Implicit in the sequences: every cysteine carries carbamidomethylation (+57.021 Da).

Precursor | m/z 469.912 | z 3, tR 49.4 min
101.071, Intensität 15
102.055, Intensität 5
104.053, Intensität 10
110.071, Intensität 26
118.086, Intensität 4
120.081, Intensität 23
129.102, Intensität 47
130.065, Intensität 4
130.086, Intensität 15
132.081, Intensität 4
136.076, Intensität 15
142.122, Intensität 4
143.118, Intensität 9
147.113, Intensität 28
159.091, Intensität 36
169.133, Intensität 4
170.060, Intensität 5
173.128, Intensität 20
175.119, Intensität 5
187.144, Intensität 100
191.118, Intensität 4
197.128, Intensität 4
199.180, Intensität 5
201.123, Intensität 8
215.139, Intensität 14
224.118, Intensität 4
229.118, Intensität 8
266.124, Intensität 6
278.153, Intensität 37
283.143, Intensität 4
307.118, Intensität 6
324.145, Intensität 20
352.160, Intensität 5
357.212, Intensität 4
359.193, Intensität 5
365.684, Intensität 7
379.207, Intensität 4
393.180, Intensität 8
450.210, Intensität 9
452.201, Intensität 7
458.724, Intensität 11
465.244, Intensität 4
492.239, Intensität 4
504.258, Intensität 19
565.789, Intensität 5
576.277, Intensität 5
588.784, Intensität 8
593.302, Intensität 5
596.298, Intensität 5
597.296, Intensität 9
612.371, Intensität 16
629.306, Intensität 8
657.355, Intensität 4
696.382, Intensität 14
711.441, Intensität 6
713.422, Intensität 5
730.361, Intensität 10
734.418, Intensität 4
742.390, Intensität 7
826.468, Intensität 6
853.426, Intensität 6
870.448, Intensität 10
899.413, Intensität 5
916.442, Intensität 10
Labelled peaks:
147.113 y1
278.153 y2
393.180 y3
629.306 y5
742.390 y6
870.448 y7
504.258 y8++
597.296 y9++
215.139 b2
565.789 b9++
129.102 y1-H2O
130.086 y1-NH3
853.426 y7-NH3
588.784 y9-NH3++
197.128 b2-H2O
187.144 a2
266.124 internal HQ
324.145 internal WH
352.160 internal HVD
379.207 internal HQL
452.201 internal WHQ
465.244 internal LHVD
101.071 Imm-Q
104.053 Imm-M
110.071 Imm-H
159.091 Imm-W
Peptide: TLWHQLHVDMK
Estimated confidence: 0.99
Other candidates: nothing close
PTMs: none; Monoisotopic mass: 1406.7129 Da; Cleavages seen: 8 of 10; Protein: Plectin (PLEC, Q15149); Position in protein: 1018-1028; Protein's organism: Homo sapiens; Precursor neutral mass: 1406.714 Da; Order not fixed by the main ion series: T1-L2, H7-V8

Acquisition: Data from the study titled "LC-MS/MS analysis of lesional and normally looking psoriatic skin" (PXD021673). Sampled organism(s): Homo sapiens. The sample: material: healthy skin; clinical group: healthy volunteer. The proteins underwent trypsin digestion. Mass spectrometer: Q Exactive. Fragmentation method: HCD.